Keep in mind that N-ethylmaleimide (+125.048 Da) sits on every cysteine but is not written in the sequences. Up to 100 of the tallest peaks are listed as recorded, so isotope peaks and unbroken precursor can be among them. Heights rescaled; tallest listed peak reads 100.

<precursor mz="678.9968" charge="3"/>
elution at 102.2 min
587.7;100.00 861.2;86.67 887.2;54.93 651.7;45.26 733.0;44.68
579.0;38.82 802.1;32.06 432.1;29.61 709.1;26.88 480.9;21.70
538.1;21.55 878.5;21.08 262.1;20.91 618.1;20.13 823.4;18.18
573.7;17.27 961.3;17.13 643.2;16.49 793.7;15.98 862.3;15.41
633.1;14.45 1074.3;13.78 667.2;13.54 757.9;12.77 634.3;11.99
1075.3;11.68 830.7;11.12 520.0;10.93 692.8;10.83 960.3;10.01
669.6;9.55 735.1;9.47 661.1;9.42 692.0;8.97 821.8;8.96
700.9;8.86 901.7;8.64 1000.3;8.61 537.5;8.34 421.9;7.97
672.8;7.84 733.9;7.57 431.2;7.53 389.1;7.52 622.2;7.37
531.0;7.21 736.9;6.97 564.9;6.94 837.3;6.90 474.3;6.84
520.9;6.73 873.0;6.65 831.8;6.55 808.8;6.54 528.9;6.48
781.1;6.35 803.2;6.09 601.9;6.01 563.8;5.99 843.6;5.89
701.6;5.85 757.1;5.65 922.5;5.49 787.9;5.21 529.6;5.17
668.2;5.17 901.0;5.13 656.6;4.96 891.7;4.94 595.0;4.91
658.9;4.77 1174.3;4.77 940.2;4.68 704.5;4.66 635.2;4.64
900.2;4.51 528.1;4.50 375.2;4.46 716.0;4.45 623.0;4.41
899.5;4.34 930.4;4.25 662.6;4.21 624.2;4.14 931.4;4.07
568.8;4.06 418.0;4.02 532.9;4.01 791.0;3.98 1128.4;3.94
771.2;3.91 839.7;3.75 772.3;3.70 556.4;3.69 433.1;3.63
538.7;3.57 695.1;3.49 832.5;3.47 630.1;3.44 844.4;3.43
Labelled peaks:
ion	m/z
y2	262.1
y3	375.2
b4	418.0
y4	432.1
y4 iso1	433.1
b8 2+ or y8 2+	480.9
y9 2+	537.5
b10 2+	587.7
y5	618.1
b11 2+	651.7
b12 2+	709.1
y6	733.0
y6 iso1	733.9
b13-NH3 2+ or b13-H2O 2+	793.7
b13 2+	802.1
b14-H2O 2+	821.8
b14 2+	830.7
y7	861.2
y7 iso1	862.3
b15 2+	887.2
y8	960.3
b8	961.3
y9	1074.3
Putative peptide: GRFGDWLENVQDWGISR
Chance of being right: 99%
PTMs: none | Molecular formula: C91H131N27O27 | Calculated monoisotopic mass: 2033.9708 Da | Precursor error: -1.1 ppm | Explained intensity: 51% | Backbone bonds with an ion: 9 of 16 | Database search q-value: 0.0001 | Measured neutral mass: 2033.969 Da | Order not fixed by the main ion series: G1-G4, D5-E8, S16-R17

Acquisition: Proteolysis was carried out with trypsin. Note that the data were acquired on Orbitrap Fusion Lumos with CID fragmentation. Fragment tolerance: 0.5 m/z.